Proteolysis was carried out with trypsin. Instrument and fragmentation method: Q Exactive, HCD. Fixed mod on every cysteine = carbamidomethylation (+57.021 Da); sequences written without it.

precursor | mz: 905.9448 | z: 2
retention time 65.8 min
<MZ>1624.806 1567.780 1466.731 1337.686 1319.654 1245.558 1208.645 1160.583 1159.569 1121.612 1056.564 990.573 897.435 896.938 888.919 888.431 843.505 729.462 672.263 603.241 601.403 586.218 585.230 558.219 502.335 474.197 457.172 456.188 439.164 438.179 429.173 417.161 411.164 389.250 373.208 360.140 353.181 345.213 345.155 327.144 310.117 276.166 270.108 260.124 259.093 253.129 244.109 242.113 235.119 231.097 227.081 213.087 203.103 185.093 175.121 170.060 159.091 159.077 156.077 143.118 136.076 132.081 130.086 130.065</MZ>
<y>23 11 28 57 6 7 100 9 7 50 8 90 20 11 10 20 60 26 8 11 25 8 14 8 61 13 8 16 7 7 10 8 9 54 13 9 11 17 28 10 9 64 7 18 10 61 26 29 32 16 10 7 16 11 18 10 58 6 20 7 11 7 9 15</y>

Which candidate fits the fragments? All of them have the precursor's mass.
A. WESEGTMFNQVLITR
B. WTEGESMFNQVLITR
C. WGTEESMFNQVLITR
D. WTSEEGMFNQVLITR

Answer: C (WGTEESMFNQVLITR). Series b and y, matched ions: 10 for A, 14 for B, 18 for C and 10 for D.

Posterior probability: 99%
Labelled peaks:
175.121  y1
276.166  y2
389.250  y3
502.335  y4
601.403  y5
729.462  y6
843.505  y7
990.573  y8
1121.612  y9
1208.645  y10
1337.686  y11
1466.731  y12
1567.780  y13
1624.806  y14
244.109  b2
345.155  b3
474.197  b4
603.241  b5
327.144  b3-H2O
456.188  b4-H2O
585.230  b5-H2O
672.263  b6-H2O
896.938  precursor-H2O²⁺
897.435  precursor-NH3²⁺
159.077  internal GT
203.103  internal TE-CO
213.087  internal TE-H2O
231.097  internal TE
259.093  internal EE
360.140  internal TEE
417.161  internal GTEE
159.091  W immonium